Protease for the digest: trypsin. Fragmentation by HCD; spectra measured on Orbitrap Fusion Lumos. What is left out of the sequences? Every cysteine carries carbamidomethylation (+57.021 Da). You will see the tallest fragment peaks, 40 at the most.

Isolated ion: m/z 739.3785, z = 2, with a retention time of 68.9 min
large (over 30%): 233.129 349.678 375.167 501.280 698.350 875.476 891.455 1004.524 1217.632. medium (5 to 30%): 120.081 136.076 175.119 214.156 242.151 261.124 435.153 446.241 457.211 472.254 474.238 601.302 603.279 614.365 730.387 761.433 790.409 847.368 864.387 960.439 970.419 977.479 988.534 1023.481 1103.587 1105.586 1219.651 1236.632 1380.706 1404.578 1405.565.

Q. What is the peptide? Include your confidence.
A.
  PYNVENFIPQTR, 0.99

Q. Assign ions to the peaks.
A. imm F at 120.081 | imm Y at 136.076 | y(1) at 175.119 | a(2) at 233.129 | b(2) at 261.124 | b(3) at 375.167 | a(4) at 446.241 | b(4)-NH3 at 457.211 | NFIP internal at 472.254 | b(4) at 474.238 | y(4) at 501.280 | b(5) at 603.279 | y(5) at 614.365 | y(6) at 761.433 | b(7)-NH3 at 847.368 | b(7) at 864.387 | y(7) at 875.476 | b(8) at 977.479 | y(8) at 1004.524 | y(9) at 1103.587 | y(10) at 1217.632 | y(11) at 1380.706